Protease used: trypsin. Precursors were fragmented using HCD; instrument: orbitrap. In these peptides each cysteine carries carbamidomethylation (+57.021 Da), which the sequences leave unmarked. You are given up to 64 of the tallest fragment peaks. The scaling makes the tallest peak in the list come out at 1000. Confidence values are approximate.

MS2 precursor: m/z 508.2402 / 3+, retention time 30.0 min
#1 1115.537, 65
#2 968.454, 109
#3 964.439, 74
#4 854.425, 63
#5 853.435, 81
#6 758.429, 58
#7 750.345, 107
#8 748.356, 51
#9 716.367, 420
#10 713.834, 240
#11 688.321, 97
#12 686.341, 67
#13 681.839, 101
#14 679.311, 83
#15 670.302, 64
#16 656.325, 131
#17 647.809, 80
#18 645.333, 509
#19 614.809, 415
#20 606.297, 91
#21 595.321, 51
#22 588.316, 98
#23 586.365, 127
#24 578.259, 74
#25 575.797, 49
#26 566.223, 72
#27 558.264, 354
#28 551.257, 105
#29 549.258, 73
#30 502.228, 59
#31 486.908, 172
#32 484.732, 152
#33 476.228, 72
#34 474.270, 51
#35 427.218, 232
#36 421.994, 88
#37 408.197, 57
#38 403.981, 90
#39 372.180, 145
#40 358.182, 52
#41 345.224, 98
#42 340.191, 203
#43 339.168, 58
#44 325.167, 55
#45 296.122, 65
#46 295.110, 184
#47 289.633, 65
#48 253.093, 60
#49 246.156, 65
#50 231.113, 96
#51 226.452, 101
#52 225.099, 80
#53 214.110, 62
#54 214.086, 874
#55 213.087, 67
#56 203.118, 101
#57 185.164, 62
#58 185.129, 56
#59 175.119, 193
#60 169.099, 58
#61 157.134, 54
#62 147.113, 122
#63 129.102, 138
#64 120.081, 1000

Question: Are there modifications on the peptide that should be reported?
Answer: Yes. Reportable: oxidation on M2.

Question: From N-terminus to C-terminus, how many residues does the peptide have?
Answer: Peptide length = 13 residues.

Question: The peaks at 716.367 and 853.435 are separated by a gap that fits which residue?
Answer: The residue matching the gap of 137.068 is histidine (H), residue mass 137.059.

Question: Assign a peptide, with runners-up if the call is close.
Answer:
* FM[+15.9949]IFDHAGNEVAR (high, 99%)

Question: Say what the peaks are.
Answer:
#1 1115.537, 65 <y10>
#2 968.454, 109 <y9>
#3 964.439, 74 <?>
#4 854.425, 63 <?>
#5 853.435, 81 <y8>
#6 758.429, 58 <?>
#7 750.345, 107 <?>
#8 748.356, 51 <?>
#9 716.367, 420 <y7>
#10 713.834, 240 <?>
#11 688.321, 97 <y12^2+>
#12 686.341, 67 <?>
#13 681.839, 101 <?>
#14 679.311, 83 <y12-H2O^2+>
#15 670.302, 64 <b5>
#16 656.325, 131 <y12-CH4SO^2+>
#17 647.809, 80 <?>
#18 645.333, 509 <y6>
#19 614.809, 415 <y11^2+>
#20 606.297, 91 <y11-NH3^2+>
#21 595.321, 51 <?>
#22 588.316, 98 <y5>
#23 586.365, 127 <?>
#24 578.259, 74 <?>
#25 575.797, 49 <?>
#26 566.223, 72 <?>
#27 558.264, 354 <y10^2+>
#28 551.257, 105 <?>
#29 549.258, 73 <y10-H2O^2+>
#30 502.228, 59 <prec-H2O^3+>
#31 486.908, 172 <prec-CH4SO^3+>
#32 484.732, 152 <y9^2+>
#33 476.228, 72 <?>
#34 474.270, 51 <y4>
#35 427.218, 232 <y8^2+>
#36 421.994, 88 <?>
#37 408.197, 57 <b3>
#38 403.981, 90 <?>
#39 372.180, 145 <?>
#40 358.182, 52 <?>
#41 345.224, 98 <y3>
#42 340.191, 203 <?>
#43 339.168, 58 <?>
#44 325.167, 55 <?>
#45 296.122, 65 <?>
#46 295.110, 184 <b2>
#47 289.633, 65 <?>
#48 253.093, 60 <int. DH>
#49 246.156, 65 <y2>
#50 231.113, 96 <b2-CH4SO>
#51 226.452, 101 <?>
#52 225.099, 80 <int. DH-CO>
#53 214.110, 62 <?>
#54 214.086, 874 <?>
#55 213.087, 67 <?>
#56 203.118, 101 <?>
#57 185.164, 62 <?>
#58 185.129, 56 <?>
#59 175.119, 193 <y1>
#60 169.099, 58 <?>
#61 157.134, 54 <?>
#62 147.113, 122 <?>
#63 129.102, 138 <?>
#64 120.081, 1000 <imm F>

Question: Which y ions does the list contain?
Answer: y1, y2, y3, y4, y5, y6, y7, y8, y9, y10, y11 and y12.

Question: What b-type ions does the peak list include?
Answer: b2, b3 and b5.

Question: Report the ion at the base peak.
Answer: The peak at m/z 120.081 is the ion imm F, which here means the immonium ion of phenylalanine.